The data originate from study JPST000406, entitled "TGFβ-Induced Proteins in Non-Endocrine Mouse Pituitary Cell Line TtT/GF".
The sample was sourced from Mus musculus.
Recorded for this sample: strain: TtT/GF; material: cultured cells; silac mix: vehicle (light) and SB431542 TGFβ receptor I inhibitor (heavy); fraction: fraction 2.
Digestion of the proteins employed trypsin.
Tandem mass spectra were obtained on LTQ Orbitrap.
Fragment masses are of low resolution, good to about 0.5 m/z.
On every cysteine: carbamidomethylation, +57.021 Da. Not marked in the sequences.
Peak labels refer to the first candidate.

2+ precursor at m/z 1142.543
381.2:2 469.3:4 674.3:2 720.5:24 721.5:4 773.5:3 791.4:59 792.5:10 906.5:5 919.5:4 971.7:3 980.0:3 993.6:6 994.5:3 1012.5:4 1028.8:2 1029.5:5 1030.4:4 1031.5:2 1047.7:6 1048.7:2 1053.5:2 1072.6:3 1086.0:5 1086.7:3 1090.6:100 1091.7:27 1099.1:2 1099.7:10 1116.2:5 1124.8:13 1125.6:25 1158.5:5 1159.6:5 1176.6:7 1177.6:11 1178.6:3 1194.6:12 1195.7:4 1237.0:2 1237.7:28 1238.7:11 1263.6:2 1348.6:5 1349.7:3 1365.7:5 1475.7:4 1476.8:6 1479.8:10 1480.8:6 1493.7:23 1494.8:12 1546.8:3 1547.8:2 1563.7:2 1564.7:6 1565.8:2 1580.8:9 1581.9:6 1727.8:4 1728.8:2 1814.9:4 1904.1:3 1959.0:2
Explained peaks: 1090.6 [y10+], 791.4 [y7+], 1237.7 [y11+], 1091.7 [y10+ iso1], 720.5 [y6+], 1493.7 [b14+], 1494.8 [b14+ iso1], 1194.6 [b11+], 1238.7 [y11+ iso1], 1177.6 [b11-NH3+], 792.5 [y7+ iso1], 1479.8 [y13+], 1580.8 [y14+], 1176.6 [b11-H2O+], 1564.7 [b15+], 1476.8 [b14-NH3+], 1480.8 [y13+ iso1], 993.6 [y9+], 1581.9 [y14+ iso1], 1029.5 [b10-H2O+], 906.5 [y8+], 1086.0 [y20++], 1365.7 [y12+], 1727.8 [y15+], 1814.9 [y16+], 1195.7 [b11+ iso1], 1475.7 [b14-H2O+], 721.5 [y6+ iso1], 919.5 [b9+], 1072.6 [y10-H2O+], 994.5 [y9+ iso1], 773.5 [y7-H2O+], 1178.6 [b11-NH3+ iso1], 1904.1 [b18+], 980.0 [y18++], 1546.8 [b15-H2O+], 1565.8 [b15+ iso1], 1263.6 [a12+], 1959.0 [y18+], 1728.8 [y15+ iso1], 381.2 [y3+]
Candidate sequences:
#1 LPDGSSFTNQFPSDAPLEEAR(+6.02) [almost certain, 99%]
Chemical formula: C93[13C]6H148N26O36
Backbone bonds with an ion: 14 of 20
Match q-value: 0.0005
Organism: Mus musculus
Neutral mass: 2283.071 Da
Order taken from the database: P2-D3, G4-S5, P16-E18, E19-R21